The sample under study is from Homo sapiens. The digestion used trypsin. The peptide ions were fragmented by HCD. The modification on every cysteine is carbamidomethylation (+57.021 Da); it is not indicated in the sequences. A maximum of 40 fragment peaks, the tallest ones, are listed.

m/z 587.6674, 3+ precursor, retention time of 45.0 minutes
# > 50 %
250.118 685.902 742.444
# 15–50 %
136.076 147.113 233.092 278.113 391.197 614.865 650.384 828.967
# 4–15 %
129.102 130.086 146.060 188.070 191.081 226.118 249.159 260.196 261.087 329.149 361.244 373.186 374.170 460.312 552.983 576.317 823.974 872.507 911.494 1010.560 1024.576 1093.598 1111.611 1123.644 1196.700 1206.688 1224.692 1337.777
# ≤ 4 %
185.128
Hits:
1) NYLAASIRPVSEVTLK - confident
Modified residues: none | Mass error: -1.6 ppm | Bond coverage: 10 of 15 | Measured neutral mass: 1759.980 Da | Stretches of unproven order: S6-R8, P9-E12
Peak annotations:
| m/z | ion |
|---|---|
| 129.102 | y1-H2O |
| 130.086 | y1-NH3 |
| 136.076 | Y immonium |
| 147.113 | y1 |
| 185.128 | int(LA) |
| 250.118 | a2 |
| 260.196 | y2 |
| 261.087 | b2-NH3 |
| 278.113 | b2 |
| 361.244 | y3 |
| 373.186 | b3-H2O |
| 374.170 | b3-NH3 |
| 391.197 | b3 |
| 460.312 | y4 |
| 614.865 | y11++ |
| 650.384 | y12++ |
| 685.902 | y13++ |
| 742.444 | y14++ |
| 823.974 | y15++ |
| 872.507 | y8 |